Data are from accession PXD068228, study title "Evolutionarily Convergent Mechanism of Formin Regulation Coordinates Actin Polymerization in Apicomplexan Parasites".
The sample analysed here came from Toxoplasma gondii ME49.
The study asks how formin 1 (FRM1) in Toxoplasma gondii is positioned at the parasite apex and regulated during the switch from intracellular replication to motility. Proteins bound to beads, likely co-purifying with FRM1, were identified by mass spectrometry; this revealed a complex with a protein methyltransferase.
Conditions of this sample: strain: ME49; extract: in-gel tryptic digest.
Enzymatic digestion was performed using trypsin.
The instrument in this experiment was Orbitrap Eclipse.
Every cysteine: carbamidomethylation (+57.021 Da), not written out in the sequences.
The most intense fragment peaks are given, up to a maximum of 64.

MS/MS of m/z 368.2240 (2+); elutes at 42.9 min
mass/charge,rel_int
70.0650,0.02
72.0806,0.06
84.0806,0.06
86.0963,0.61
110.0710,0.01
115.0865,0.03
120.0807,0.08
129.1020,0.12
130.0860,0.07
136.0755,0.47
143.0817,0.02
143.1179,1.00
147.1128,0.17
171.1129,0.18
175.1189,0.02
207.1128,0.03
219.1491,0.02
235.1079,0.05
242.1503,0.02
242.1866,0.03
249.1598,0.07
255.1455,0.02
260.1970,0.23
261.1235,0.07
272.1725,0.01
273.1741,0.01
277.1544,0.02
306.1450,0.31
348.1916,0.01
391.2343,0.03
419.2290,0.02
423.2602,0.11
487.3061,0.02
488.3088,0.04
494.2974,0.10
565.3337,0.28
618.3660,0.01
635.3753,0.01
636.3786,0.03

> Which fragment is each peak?
y1 +K at 147.11, y2 +L at 260.20, y3 +Y at 423.26, y4 +A at 494.30, y5 +A at 565.33, b2 +GL at 171.11, b3 +A at 242.15, y1-H2O at 129.10, y1-NH3 at 130.09, y2-H2O at 242.19, a2 at 143.12, internal AA-CO at 115.09, internal AA at 143.08, internal AY-CO at 207.11, internal AY at 235.11, internal YL-CO at 249.16, internal YL at 277.15, internal AAY at 306.15, internal AYL at 348.19, internal LAAY at 419.23, K-NH3 immonium at 84.08, L/I immonium at 86.10, Y immonium at 136.08

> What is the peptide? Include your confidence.
GLAAYLK (very high, 99%)

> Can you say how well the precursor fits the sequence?
That is an error of +1.0 ppm, since the calculated m/z is 368.2236.

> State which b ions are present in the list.
b2 and b3.